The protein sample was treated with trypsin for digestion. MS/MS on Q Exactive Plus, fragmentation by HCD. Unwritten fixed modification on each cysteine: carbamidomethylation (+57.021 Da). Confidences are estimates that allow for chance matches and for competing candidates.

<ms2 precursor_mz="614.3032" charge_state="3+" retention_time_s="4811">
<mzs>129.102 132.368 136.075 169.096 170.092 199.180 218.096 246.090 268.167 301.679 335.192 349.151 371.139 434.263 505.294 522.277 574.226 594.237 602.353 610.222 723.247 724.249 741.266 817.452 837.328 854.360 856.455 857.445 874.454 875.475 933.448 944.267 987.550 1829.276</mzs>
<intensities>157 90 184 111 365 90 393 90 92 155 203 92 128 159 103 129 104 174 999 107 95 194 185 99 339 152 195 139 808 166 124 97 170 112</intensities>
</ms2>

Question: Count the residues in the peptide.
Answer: Length: 17 residues.

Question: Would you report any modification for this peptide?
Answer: Yes. Present: oxidation on M6.

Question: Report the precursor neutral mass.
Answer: Applying (m/z − 1.00728) × 3 yields 1839.888 Da.

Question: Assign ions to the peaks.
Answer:
y3 335.192
y4 434.263
y5 505.294
y6 602.353
y6++ 301.679
y8 817.452
y9 874.454
y10 987.550
b2 246.090
b5 594.237
b6 741.266
b7 854.360
y1-H2O 129.102
y9-H2O 856.455
y9-NH3 857.445
b6-H2O 723.247
b6-NH3 724.249
b7-NH3 837.328
a2 218.096
int PA 169.096
int PAV 268.167
int SNF 349.151

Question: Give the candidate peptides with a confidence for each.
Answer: NMSNFM(ox)IIGNTPAVSTK
Chance of being right: 0.98
Next best: n/a

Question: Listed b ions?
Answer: b2, b5, b6 and b7.

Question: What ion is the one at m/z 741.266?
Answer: Ion: b6. m/z: 741.266. Corresponds to the first 6 residues (NMSNFM), charge 1+.

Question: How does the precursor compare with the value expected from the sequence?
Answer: The mass error is +1.0 ppm, as the calculated m/z is 614.3026.

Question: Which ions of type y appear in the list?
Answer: y3, y4, y5, y6, y8, y9 and y10.